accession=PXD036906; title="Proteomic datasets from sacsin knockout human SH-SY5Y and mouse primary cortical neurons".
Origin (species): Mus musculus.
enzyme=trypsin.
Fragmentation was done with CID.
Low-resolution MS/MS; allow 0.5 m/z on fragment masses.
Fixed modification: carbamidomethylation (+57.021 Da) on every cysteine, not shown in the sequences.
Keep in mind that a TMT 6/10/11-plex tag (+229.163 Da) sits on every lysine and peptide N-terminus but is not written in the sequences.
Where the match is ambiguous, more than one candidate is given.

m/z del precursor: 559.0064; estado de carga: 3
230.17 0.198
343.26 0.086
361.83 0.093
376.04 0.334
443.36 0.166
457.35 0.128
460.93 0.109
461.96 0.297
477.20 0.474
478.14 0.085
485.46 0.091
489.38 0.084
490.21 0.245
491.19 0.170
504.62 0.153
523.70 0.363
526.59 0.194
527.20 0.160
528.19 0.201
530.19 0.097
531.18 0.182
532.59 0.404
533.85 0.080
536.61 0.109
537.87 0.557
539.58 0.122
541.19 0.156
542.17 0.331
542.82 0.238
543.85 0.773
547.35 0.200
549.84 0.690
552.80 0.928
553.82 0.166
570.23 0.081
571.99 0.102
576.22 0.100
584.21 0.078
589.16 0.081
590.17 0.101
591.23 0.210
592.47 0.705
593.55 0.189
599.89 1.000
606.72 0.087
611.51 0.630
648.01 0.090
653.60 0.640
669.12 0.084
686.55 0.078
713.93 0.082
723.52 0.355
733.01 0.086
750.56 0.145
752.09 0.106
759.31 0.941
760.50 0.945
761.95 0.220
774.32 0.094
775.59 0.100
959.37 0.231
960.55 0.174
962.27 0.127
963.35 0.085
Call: KYYGLDTK
Match probability: 0.95
PTMs: only the fixed ones
Chemical formula: C70[13C]12H130N13[15N]3O20
Monoisotopic mass: 1673.9961 Da
Mass error: +0.8 ppm
Intensity explained: 20%
Observed mass: 1673.997 Da
Order not fixed by the main ion series: K1-Y2, G4-L5
Peak labels: {"b6++": 599.89, "y3+": 592.47, "y2+": 477.20, "y1+": 376.04, "b5++": 542.17, "y3+ isotope": 593.55, "b2+": 750.56, "b3++": 457.35, "y2+ isotope": 478.14}